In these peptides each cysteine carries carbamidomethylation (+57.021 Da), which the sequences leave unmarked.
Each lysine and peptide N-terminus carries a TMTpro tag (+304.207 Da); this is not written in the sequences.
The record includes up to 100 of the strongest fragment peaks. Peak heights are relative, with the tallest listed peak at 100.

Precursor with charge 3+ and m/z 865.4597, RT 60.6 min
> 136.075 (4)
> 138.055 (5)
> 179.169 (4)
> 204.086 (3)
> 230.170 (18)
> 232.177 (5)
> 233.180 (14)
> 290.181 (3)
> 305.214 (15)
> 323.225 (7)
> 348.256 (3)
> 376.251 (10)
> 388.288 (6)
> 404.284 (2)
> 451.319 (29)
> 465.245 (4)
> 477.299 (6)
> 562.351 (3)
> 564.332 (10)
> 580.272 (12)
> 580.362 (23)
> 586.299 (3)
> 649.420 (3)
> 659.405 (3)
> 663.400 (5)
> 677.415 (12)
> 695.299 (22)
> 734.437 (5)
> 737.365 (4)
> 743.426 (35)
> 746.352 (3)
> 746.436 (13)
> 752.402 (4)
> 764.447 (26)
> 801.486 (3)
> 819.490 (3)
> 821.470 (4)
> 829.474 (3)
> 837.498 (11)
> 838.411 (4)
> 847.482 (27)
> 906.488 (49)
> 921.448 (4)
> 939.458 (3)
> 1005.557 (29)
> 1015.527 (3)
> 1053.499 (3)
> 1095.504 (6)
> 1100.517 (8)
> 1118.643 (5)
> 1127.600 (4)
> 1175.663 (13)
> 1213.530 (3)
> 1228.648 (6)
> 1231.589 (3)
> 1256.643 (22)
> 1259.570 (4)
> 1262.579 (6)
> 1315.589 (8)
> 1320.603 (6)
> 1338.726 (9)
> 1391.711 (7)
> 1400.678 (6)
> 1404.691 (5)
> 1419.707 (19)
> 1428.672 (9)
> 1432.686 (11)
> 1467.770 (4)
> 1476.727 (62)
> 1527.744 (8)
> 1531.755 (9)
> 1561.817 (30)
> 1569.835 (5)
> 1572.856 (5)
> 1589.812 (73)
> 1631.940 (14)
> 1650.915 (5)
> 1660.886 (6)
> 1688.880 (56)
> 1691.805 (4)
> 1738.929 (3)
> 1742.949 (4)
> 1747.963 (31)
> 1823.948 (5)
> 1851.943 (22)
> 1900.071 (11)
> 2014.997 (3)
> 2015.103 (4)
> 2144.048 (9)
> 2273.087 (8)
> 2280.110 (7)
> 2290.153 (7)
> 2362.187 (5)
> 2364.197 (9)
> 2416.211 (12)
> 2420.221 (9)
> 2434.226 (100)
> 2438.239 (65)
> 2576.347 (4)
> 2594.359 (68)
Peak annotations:
* 451.319 = y(1) +K
* 580.362 = y(2) +E
* 743.426 = y(3) +Y
* 906.488 = y(4) +Y
* 1005.557 = y(5) +V
* 1118.643 = y(6) +I
* 1175.663 = y(7) +G
* 1338.726 = y(8) +Y
* 1467.770 = y(9) +E
* 1900.071 = y(10) +K
* 2015.103 = y(11) +D
* 465.245 = b(1) +C
* 580.272 = b(2) +D
* 695.299 = b(3) +D
* 1127.600 = b(4) +K
* 1256.643 = b(5) +E
* 1419.707 = b(6) +Y
* 1476.727 = b(7) +G
* 1589.812 = b(8) +I
* 1688.880 = b(9) +V
* 1851.943 = b(10) +Y
* 2014.997 = b(11) +Y
* 2144.048 = b(12) +E
* 562.351 = y(2)-H2O
* 1228.648 = a(5)
* 1391.711 = a(6)
* 1561.817 = a(8)
* 1660.886 = a(9)
* 1823.948 = a(10)
* 2594.359 = p
* 136.075 = imm Y
* 305.214 = tag ion
Possible identities: {"CDDKEYGIVYYEK": "99%"}
PTMs: only the fixed ones
Error: +0.7 ppm
Share of listed intensity explained: 51%
Organism: Rattus norvegicus
Order not fixed by the main ion series: none

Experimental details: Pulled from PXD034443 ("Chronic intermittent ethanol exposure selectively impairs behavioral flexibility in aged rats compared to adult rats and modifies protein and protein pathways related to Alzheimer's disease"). The sample was taken from Rattus norvegicus. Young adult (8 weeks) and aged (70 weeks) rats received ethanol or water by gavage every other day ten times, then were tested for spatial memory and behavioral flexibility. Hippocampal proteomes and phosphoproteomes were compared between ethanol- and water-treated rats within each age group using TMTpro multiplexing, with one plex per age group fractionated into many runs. Recorded for this sample: material: hippocampus; time: aged (70 weeks old at start); tmt mix: ethanol gavage and water gavage rats; fraction: 23. Proteolysis: trypsin. Instrument used: Q Exactive HF.